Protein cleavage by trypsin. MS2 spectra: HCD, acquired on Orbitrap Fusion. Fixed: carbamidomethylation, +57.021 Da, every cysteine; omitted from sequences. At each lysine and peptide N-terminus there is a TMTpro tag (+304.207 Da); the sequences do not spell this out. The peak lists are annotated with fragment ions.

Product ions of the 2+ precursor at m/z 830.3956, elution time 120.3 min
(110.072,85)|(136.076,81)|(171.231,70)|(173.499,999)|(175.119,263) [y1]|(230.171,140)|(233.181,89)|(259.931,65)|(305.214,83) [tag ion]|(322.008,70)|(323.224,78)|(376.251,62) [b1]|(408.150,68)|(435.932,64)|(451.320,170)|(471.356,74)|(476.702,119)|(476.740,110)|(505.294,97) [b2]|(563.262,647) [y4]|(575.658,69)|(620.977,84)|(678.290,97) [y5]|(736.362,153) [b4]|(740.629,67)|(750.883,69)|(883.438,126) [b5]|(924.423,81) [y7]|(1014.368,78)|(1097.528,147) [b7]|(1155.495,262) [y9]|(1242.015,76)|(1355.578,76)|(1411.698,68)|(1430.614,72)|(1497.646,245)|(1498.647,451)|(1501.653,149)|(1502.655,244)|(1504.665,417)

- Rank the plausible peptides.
  AEACFVN[Deamidated]CVER (99%)